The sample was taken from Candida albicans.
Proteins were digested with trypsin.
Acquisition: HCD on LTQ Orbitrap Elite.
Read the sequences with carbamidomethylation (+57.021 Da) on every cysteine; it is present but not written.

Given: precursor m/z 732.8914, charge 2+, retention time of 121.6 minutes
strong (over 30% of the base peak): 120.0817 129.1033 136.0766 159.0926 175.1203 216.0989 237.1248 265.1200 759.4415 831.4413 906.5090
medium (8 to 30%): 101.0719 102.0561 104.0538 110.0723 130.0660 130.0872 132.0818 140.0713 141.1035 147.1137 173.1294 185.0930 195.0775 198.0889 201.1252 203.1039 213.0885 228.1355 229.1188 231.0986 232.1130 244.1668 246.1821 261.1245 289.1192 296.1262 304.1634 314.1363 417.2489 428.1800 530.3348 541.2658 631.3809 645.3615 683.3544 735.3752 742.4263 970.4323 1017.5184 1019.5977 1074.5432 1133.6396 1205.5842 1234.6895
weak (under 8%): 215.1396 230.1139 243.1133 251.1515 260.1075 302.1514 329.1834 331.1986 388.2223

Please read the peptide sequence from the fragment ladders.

The precursor ion at m/z 732.8914 carries charge 2+, so its neutral mass is 1463.768 Da.

We read the y series from the C-terminus, starting from water plus a proton (19.018):
y1 175.1203: +156.1025 = R
y2 304.1634: +129.0431 = E
y3 417.2489: +113.0855 = L/I
y4 530.3348: +113.0859 = L/I
y5 631.3809: +101.0461 = T
y6 759.4415: +128.0606 = Q
y7 906.5090: +147.0675 = F
y8 1019.5977: +113.0887 = L/I
y9 1133.6396: +114.0419 = N
y10 1234.6895: +101.0499 = T
Remaining mass between the last y ion and MH+: 230.09 = a gap (could be E + T, in either order)

From these steps alone: [230.09 Da]TNLFQTLLER. Leu and Ile weigh the same, so both are written L.

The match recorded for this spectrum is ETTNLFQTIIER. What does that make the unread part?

The gap of 230.09 is ET, calculated 230.090.
The whole peptide comes to 1463.762 Da, against 1463.768 measured.

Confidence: 99%
Interpreted peaks: Imm-Q 101.0719 | a1 102.0561 | Imm-F 120.0817 | y1 175.1203 | a2 203.1039 | b2-H2O 213.0885 | b2 231.0986 | y2 304.1634 | b3-H2O 314.1363 | internal TNL 329.1834 | y3 417.2489 | b4-H2O 428.1800 | y4 530.3348 | b5-H2O 541.2658 | y5 631.3809 | y6 759.4415 | y7 906.5090 | y8 1019.5977 | y9 1133.6396 | y10 1234.6895